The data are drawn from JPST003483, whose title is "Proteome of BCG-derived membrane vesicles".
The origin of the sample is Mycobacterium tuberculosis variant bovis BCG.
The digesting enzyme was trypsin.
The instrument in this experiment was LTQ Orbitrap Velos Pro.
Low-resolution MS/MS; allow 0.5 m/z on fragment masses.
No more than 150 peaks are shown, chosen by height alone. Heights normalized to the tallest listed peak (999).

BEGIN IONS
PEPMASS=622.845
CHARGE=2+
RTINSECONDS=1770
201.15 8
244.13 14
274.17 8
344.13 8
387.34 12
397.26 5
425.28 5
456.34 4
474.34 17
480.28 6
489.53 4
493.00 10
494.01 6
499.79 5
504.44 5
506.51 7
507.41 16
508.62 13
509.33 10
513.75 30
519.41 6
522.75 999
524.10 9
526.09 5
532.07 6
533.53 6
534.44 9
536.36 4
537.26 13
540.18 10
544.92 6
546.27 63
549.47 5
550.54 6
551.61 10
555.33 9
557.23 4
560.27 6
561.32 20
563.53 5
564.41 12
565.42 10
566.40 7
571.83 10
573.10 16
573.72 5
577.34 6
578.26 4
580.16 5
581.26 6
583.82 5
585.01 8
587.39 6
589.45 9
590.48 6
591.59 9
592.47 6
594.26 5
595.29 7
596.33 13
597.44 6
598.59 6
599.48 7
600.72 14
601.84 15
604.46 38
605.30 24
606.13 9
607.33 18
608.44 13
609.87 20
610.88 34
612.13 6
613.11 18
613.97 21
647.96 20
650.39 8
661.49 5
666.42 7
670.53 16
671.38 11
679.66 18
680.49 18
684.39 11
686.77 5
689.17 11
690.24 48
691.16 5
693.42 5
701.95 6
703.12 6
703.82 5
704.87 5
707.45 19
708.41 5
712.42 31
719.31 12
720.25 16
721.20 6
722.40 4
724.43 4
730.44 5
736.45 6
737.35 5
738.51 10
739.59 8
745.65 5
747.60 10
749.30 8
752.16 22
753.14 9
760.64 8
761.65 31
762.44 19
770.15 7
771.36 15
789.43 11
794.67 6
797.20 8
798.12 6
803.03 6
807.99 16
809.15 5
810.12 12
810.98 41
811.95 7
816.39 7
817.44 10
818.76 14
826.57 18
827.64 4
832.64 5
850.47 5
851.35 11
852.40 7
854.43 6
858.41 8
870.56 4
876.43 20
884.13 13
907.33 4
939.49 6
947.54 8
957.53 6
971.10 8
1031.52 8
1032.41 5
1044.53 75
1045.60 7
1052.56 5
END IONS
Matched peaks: 690.24 y6 | 1044.53 y10 | 522.75 y10^2+ | 513.75 y10-H2O^2+ | 613.97 precursor-H2O^2+ | 691.16 y6 13C | 1045.60 y10 13C
Best match: SIPASVESSVLR
Probability: 99%
Chemical formula: C53H93N15O19; Theoretical neutral mass: 1243.6772 Da; Share of listed intensity explained: 45%; Bond coverage: 2 of 11; Observed mass: 1243.675 Da; Order taken from the database: S1-I2, P3-V6, E7-R12